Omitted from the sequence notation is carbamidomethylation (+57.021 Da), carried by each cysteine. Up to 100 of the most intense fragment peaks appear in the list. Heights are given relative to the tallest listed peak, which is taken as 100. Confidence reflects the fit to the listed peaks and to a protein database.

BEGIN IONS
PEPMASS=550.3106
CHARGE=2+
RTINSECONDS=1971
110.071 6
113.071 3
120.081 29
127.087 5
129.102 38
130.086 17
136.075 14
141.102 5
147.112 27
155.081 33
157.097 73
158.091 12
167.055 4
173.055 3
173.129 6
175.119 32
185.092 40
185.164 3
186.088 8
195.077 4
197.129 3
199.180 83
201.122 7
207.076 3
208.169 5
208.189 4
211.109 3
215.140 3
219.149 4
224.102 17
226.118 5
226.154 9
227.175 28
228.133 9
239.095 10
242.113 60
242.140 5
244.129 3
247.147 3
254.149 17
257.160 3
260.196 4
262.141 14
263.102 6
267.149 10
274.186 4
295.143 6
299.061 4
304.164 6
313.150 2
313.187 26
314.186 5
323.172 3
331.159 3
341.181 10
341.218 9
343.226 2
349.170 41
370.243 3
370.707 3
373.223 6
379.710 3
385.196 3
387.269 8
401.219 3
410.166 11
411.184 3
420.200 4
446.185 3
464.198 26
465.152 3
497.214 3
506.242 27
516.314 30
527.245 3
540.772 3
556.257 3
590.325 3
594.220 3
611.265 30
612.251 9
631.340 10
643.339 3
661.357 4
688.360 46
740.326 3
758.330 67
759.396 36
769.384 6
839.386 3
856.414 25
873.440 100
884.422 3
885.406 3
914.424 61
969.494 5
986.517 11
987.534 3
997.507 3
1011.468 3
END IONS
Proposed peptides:
* LLNAGDELVR | near certain, 99%
PTMs: none
Elemental formula: C47H82N14O16
Calculated mass: 1098.6033 Da
Precursor mass error: +3.0 ppm
Matched intensity: 32%
Bond coverage: 9 of 9
Specificity: one end was not made by the enzyme
Residues whose order the peaks leave open: none
Ions assigned: 175.119 y1+ +R | 274.186 y2+ +V | 387.269 y3+ +L | 516.314 y4+ +E | 631.340 y5+ +D | 688.360 y6+ +G | 759.396 y7+ +A | 873.440 y8+ +N | 986.517 y9+ +L | 227.175 b2+ +LL | 341.218 b3+ +N | 158.091 y1-NH3+ | 257.160 y2-NH3+ | 370.243 y3-NH3+ | 856.414 y8-NH3+ | 969.494 y9-NH3+ | 199.180 a2+

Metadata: The protease here was trypsin. Run on Q Exactive, fragmented with HCD.